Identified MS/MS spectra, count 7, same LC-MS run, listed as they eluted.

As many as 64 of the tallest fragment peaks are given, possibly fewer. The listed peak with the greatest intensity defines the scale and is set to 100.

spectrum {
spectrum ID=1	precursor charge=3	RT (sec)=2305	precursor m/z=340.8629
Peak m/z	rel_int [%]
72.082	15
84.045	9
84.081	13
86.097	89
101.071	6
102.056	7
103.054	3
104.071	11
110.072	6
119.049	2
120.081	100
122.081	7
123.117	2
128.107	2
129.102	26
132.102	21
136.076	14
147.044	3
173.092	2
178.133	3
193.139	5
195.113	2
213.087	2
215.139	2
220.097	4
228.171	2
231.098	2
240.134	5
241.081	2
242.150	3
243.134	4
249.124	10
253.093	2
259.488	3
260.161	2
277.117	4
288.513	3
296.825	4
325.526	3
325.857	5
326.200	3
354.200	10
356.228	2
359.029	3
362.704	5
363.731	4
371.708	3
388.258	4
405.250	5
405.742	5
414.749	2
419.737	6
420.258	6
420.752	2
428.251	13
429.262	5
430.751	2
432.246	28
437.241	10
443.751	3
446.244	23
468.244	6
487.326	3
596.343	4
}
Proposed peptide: FEEKVKQL [99%]
Modifications: none
Chemical formula: C47H77N11O14
Monoisotopic mass: 1019.5651 Da
Precursor error: +1.7 ppm
Backbone bonds with an ion: 5 of 7
From protein: Ubiquitin-associated protein 2-like (UBAP2L, Q14157)
Protein positions: 50-57
Organism: Homo sapiens
Order taken from the database: F1-E2, E3-K4
Fragment annotation:
132.10: y1
260.16: y2
388.26: y3
487.33: y4
277.12: b2
242.15: y2-18
243.13: y2-17
363.73: y6-18^2
428.25: y7-18^2
249.12: a2
228.17: KV internal
356.23: VKQ internal
72.08: V immonium
84.05: E-18 immonium
84.08: K-17 immonium
86.10: L/I immonium
101.07: Q immonium
102.06: E immonium
120.08: F immonium

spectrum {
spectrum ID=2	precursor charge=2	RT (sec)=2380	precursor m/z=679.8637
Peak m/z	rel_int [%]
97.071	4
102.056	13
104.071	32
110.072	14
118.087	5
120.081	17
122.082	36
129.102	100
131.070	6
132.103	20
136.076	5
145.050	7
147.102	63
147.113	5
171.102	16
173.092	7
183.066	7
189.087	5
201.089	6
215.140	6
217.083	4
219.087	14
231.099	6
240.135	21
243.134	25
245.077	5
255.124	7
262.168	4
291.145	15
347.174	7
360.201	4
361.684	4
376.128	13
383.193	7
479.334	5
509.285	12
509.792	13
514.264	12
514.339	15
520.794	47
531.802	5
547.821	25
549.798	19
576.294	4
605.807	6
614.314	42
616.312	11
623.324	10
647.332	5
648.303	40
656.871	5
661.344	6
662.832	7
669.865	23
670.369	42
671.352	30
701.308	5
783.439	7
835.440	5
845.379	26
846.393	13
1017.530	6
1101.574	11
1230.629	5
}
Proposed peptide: KEKKPGDLSDEL [99%]
Modifications: none
Chemical formula: C58H99N15O22
Monoisotopic mass: 1357.7089 Da
Precursor error: +2.9 ppm
Backbone bonds with an ion: 6 of 11
From protein: Splicing factor 3B subunit 2 (SF3B2, Q13435)
Protein positions: 602-613
Organism: Homo sapiens
Order taken from the database: P5-D7, L8-D10
Fragment annotation:
132.10: y1
576.29: y5
1101.57: y10
1230.63: y11
514.34: b4
783.44: b7
549.80: b10^2
614.31: b11^2
243.13: y2-18
240.14: b2-18
605.81: b11-17^2
671.35: prec-17^2
383.19: PGDL internal
102.06: E immonium

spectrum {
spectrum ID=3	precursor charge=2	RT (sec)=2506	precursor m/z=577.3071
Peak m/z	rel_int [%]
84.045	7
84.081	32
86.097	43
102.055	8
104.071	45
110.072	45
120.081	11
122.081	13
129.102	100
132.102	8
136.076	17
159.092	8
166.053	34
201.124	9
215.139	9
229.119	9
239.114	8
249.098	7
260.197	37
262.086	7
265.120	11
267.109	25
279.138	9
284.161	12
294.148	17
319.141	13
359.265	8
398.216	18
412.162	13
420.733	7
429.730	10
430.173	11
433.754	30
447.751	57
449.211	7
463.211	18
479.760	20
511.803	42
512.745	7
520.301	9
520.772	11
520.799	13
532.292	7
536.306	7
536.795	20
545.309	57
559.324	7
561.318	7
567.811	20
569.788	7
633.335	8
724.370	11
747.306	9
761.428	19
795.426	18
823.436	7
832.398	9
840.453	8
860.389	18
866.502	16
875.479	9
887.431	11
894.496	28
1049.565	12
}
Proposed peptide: REVFTKNM[Oxidation]L [90%]
Modifications: oxidation on M8
Chemical formula: C50H84N14O15S
Monoisotopic mass: 1152.5961 Da
Precursor error: +3.0 ppm
Backbone bonds with an ion: 5 of 8
From protein: E3 ubiquitin-protein ligase RNF213 (RNF213, Q63HN8)
Protein positions: 915-923
Organism: Homo sapiens
Order taken from the database: R1-F4
Fragment annotation:
132.10: y1
279.14: y2
532.29: b4
633.34: b5
761.43: b6
875.48: b7
215.14: y2-64
429.73: b7-17^2
545.31: prec-64^2
84.05: E-18 immonium
84.08: K-17 immonium
86.10: L/I immonium
102.06: E immonium
120.08: F immonium
Likely also present: HEYPYGIKM[Oxidation], charge 2, m/z 577.27; its peaks: y1 166.05, b2 267.11, y2 294.15, b3 430.17, y6 724.37, b6 747.31, b7 860.39, y7 887.43

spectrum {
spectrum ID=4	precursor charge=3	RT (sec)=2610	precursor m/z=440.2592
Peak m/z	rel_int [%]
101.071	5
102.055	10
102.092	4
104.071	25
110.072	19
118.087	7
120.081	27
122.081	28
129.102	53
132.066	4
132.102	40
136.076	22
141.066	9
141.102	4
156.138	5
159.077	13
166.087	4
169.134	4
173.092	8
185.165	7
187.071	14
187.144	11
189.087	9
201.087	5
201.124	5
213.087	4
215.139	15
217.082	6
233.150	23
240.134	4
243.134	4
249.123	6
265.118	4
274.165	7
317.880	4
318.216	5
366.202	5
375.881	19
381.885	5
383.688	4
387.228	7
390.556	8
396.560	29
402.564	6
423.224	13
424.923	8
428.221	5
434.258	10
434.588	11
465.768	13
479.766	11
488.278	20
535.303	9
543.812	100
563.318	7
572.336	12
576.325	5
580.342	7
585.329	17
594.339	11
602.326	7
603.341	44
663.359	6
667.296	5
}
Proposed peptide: REAAFRNIKTI [99%]
Modifications: none
Chemical formula: C58H99N19O16
Monoisotopic mass: 1317.7517 Da
Precursor error: +3.1 ppm
Backbone bonds with an ion: 6 of 10
From protein: Small ribosomal subunit protein uS7 (RPS5, P46782)
Protein positions: 159-169
Organism: Homo sapiens
Order taken from the database: R1-A4, F5-R6
Fragment annotation:
132.10: y1
233.15: y2
428.22: b4
366.20: b6^2
423.22: b7^2
479.77: b8^2
543.81: b9^2
594.34: b10^2
215.14: y2-18
535.30: b9-17^2
585.33: b10-18^2
434.26: prec-18^3
102.06: E immonium
120.08: F immonium
434.59: prec-18^3 M+1

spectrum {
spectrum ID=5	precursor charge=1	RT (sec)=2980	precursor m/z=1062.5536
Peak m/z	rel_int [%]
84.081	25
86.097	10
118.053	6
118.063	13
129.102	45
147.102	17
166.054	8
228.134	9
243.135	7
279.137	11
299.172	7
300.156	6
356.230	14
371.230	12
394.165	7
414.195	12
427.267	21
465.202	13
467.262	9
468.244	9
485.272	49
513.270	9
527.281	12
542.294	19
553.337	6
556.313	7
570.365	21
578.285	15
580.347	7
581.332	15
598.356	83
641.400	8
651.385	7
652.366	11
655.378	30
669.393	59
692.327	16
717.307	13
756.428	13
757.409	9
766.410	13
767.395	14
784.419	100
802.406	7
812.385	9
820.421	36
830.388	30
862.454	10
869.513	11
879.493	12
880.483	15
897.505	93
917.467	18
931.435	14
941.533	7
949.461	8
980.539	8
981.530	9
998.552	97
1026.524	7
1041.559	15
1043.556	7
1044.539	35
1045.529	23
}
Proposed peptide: LEKNIADLM[Oxidation] [99%]
Modifications: oxidation on M9
Chemical formula: C45H79N11O16S
Monoisotopic mass: 1061.5427 Da
Precursor error: +3.4 ppm
Backbone bonds with an ion: 8 of 8
From protein: Heat shock factor-binding protein 1 (HSBP1, O75506)
Protein positions: 48-56
Organism: Homo sapiens
Order taken from the database: none
Fragment annotation:
166.05: y1
279.14: y2
394.17: y3
465.20: y4
578.29: y5
692.33: y6
820.42: y7
949.46: y8
243.14: b2
371.23: b3
485.27: b4
598.36: b5
669.39: b6
784.42: b7
897.51: b8
802.41: y7-18
467.26: b4-18
468.24: b4-17
580.35: b5-18
581.33: b5-17
651.39: b6-18
652.37: b6-17
766.41: b7-18
767.40: b7-17
879.49: b8-18
880.48: b8-17
570.37: a5
641.40: a6
756.43: a7
869.51: a8
998.55: prec-64
1044.54: prec-18
1045.53: prec-17
228.13: NI internal
299.17: NIA internal
300.16: IAD internal
356.23: KNI internal
414.20: NIAD internal
427.27: KNIA internal
84.08: K-17 immonium
86.10: L/I immonium

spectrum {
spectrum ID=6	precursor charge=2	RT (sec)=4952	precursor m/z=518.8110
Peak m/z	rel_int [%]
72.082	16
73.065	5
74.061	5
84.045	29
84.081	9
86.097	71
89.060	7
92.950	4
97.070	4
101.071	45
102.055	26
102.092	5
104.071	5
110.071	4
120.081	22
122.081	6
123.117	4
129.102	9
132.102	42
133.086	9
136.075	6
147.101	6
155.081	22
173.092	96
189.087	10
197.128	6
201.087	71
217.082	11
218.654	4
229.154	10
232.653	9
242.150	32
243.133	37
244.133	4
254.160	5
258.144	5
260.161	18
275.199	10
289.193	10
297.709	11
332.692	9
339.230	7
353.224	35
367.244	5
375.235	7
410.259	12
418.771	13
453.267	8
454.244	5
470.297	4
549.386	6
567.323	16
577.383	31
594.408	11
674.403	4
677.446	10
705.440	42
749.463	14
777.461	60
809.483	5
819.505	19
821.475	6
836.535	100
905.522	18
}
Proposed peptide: AEPRLPLQL [99%]
Modifications: none
Chemical formula: C47H81N13O13
Monoisotopic mass: 1035.6077 Da
Precursor error: -0.2 ppm
Backbone bonds with an ion: 6 of 8
From protein: Aspartate--tRNA ligase, cytoplasmic (DARS1, P14868)
Protein positions: 148-156
Organism: Homo sapiens
Order taken from the database: A1-E2, P3-R4
Fragment annotation:
132.10: y1
260.16: y2
470.30: y4
836.54: y7
418.77: y7^2
201.09: b2
454.24: b4
567.32: b5
332.69: b6^2
777.46: b7
905.52: b8
453.27: b8^2
242.15: y2-18
243.13: y2-17
819.51: y7-17
410.26: y7-17^2
173.09: a2
749.46: a7
254.16: PR internal
367.24: PRL internal
577.38: PRLPL internal
705.44: PRLPLQ internal
84.05: E-18 immonium
86.10: L/I immonium
101.07: Q immonium
102.06: E immonium

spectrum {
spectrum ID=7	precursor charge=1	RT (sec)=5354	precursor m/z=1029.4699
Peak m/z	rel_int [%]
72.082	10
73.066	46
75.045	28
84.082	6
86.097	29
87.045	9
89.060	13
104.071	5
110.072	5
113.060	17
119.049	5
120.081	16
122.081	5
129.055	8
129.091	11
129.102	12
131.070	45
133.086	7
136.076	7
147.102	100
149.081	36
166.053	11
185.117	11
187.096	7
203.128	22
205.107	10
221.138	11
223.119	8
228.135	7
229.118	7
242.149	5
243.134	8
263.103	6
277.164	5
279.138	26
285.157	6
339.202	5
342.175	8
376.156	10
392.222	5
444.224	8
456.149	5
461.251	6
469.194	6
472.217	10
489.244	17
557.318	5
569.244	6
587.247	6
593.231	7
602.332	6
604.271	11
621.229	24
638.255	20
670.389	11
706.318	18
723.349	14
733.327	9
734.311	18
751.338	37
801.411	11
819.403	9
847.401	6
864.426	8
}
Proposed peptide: FDFGGNIIM[Oxidation] [99%]
Modifications: oxidation on M9
Chemical formula: C47H68N10O14S
Monoisotopic mass: 1028.4637 Da
Precursor error: -1.1 ppm
Backbone bonds with an ion: 4 of 8
From protein: Eukaryotic translation initiation factor 3 subunit I (EIF3I, Q13347)
Protein positions: 101-109
Organism: Homo sapiens
Order taken from the database: F1-D2, F3-N6
Fragment annotation:
166.05: y1
279.14: y2
392.22: y3
263.10: b2
638.26: b6
751.34: b7
864.43: b8
621.23: b6-17
733.33: b7-18
734.31: b7-17
847.40: b8-17
723.35: a7
285.16: GNI internal
342.18: GGNI internal
86.10: L/I immonium
120.08: F immonium

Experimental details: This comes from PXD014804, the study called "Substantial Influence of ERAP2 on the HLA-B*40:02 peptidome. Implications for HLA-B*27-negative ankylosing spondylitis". Source organism: Homo sapiens. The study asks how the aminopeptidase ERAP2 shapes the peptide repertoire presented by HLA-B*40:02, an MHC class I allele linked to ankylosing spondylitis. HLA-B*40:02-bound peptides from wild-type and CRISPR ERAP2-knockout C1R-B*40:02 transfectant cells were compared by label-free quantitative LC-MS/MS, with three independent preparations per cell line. Was there a digestion step? No, the peptides were measured without protease treatment. Note that the data were acquired on Q Exactive with HCD fragmentation.